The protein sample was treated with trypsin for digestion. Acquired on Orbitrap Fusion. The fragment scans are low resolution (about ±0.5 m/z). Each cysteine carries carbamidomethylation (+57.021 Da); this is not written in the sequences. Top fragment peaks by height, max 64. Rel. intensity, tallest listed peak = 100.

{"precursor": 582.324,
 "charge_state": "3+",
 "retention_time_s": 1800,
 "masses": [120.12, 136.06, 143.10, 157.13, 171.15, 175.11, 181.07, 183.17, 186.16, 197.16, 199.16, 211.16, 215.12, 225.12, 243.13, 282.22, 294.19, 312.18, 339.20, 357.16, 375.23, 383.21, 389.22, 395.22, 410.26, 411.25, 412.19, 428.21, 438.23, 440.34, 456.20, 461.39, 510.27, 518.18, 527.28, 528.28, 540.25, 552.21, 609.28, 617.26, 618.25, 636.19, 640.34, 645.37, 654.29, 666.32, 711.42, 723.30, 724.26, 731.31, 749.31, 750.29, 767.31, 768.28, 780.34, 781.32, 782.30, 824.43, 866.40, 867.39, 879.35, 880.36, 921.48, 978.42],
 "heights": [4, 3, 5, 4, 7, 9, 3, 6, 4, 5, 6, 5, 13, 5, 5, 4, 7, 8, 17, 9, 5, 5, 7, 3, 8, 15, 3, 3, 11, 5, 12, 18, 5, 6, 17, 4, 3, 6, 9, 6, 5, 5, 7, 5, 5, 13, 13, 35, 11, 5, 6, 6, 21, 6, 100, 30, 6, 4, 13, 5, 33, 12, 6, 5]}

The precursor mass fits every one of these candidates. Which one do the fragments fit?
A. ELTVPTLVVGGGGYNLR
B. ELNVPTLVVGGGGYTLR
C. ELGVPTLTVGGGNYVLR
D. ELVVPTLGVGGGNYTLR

Answer: B
The counts of b and y ions that match are 3 for A, 17 for B, 5 for C and 7 for D.

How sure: 0.99
Fragment ions: y1+ at 175.11, y3+ at 389.22, y4+ at 552.21, y5+ at 609.28, y6+ at 666.32, y7+ at 723.30, y8+ at 780.34, y9+ at 879.35, y9++ at 440.34, y10+ at 978.42, y13++ at 645.37, b2+ at 243.13, b3+ at 357.16, b4+ at 456.20, b6+ at 654.29, b7+ at 767.31, b8+ at 866.40, b11++ at 540.25, b2-H2O+ at 225.12, b3-H2O+ at 339.20, b4-H2O+ at 438.23, a2+ at 215.12, a4+ at 428.21, Imm-Y at 136.06, y7+ M+1 at 724.26, b7+ M+1 at 768.28, y8+ M+1 at 781.32, b8+ M+1 at 867.39, y9+ M+1 at 880.36